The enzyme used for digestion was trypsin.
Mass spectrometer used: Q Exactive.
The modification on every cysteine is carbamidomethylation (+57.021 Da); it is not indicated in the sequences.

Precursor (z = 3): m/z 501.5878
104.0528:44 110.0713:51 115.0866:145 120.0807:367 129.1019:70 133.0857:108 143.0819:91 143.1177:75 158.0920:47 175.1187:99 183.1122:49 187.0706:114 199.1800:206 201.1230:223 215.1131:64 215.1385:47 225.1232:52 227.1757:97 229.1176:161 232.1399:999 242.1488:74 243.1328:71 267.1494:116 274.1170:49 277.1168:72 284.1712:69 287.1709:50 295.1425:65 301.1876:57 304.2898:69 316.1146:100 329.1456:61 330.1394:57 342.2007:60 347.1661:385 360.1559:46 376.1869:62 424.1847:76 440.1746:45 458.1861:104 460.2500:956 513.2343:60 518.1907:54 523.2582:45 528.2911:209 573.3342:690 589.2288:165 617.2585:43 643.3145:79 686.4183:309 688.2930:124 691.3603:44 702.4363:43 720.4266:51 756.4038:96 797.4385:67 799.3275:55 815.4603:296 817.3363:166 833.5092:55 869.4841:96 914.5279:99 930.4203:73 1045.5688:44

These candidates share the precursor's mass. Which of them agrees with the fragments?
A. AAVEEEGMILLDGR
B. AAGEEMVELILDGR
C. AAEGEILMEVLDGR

The peptide is AAGEEMVELILDGR (B). Matched b and y ions stand at 11 for A, 17 for B and 8 for C.

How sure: 0.99
Ions assigned: 175.1187 [y1]; 232.1399 [y2]; 347.1661 [y3]; 460.2500 [y4]; 573.3342 [y5]; 287.1709 [y5^2+]; 686.4183 [y6]; 815.4603 [y7]; 914.5279 [y8]; 1045.5688 [y9]; 143.0819 [b2]; 329.1456 [b4]; 458.1861 [b5]; 589.2288 [b6]; 688.2930 [b7]; 817.3363 [b8]; 930.4203 [b9]; 158.0920 [y1-17]; 215.1131 [y2-17]; 330.1394 [y3-17]; 440.1746 [b5-18]; 799.3275 [b8-18]; 115.0866 [a2]; 187.0706 [int GE]; 199.1800 [int LI-28]; 201.1230 [int VE-28]; 215.1385 [int EL-28]; 225.1232 [int EL-18]; 227.1757 [int LI]; 229.1176 [int VE]; 243.1328 [int EL]; 316.1146 [int GEE]; 342.2007 [int VEL]; 360.1559 [int EMV]; 104.0528 [imm(M)]